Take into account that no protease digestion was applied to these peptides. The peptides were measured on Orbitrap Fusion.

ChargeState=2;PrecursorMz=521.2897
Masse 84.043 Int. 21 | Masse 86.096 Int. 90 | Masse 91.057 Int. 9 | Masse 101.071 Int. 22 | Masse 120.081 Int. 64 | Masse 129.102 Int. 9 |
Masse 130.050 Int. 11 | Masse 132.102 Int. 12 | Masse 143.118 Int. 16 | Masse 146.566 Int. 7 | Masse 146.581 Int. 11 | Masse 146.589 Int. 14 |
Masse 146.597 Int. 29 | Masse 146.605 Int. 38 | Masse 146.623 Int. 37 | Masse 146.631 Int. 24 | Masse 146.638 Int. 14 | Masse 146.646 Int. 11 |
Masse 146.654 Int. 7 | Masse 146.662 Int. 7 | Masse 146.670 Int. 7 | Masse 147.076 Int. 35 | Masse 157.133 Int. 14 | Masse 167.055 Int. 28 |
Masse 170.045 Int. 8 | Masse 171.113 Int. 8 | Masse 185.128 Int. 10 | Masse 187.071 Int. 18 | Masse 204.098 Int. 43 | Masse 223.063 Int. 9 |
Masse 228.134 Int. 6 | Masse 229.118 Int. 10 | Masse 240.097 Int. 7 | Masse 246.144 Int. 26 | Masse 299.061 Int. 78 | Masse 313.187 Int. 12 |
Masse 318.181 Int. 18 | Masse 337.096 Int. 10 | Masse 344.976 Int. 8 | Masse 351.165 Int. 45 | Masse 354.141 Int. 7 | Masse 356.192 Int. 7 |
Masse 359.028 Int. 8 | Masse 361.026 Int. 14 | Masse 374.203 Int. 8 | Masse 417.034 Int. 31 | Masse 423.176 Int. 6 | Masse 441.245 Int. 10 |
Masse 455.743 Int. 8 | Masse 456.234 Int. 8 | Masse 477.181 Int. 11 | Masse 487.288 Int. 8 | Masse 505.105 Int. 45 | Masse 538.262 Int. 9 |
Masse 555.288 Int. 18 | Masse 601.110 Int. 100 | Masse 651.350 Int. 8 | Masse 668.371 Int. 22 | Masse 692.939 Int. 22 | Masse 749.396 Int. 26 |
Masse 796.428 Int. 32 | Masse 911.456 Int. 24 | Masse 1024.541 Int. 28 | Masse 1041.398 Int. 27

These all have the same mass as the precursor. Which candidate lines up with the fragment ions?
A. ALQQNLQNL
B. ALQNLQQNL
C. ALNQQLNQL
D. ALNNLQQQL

Answer: A
Matching the b and y ions to the spectrum gives 10 for A, 7 for B, 6 for C and 2 for D.

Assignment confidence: 0.99
Assignments:
84.043  immonium Q-NH3
86.096  immonium L/I
101.071  immonium Q
132.102  y(1)+
157.133  a(2)+
185.128  b(2)+
228.134  y(2)-H2O+
229.118  y(2)-NH3+
246.144  y(2)+
313.187  b(3)+
356.192  y(3)-H2O+
374.203  y(3)+
441.245  b(4)+
487.288  y(4)+
538.262  b(5)-NH3+
555.288  b(5)+
651.350  b(6)-NH3+
668.371  b(6)+
796.428  b(7)+